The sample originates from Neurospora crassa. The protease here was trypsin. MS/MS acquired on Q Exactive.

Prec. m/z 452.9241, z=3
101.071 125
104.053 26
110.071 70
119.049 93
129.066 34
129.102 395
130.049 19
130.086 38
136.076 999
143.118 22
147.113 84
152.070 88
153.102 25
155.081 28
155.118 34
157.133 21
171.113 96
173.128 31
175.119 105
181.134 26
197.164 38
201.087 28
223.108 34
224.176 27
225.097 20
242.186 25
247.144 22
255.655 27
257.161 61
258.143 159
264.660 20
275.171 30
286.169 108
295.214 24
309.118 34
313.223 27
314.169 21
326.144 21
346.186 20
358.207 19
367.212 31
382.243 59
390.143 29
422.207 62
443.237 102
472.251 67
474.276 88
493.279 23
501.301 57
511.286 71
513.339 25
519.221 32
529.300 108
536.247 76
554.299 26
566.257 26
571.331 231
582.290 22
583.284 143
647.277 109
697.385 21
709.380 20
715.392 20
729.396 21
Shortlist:
1. KLSIADSAPGNRK (99%)
Calculated monoisotopic mass: 1355.7521 Da | Precursor error: -1.2 ppm | Explained intensity: 25% | Bonds covered: 7 of 12 | Source protein: Casein kinase substrate phosphoprotein PP28 domain-containing protein (NCU06101, Q7S5I6) | Protein's organism: Neurospora crassa
Fragment annotation:
129.102	y1-H2O+
571.331	y5+
286.169	y5++
474.276	y4+
147.113	y1+
130.086	y1-NH3+
224.176	b2-H2O+
554.299	y5-NH3+
242.186	b2+
513.339	b5+
697.385	b7-H2O+
729.396	y7+
715.392	b7+
358.207	b7++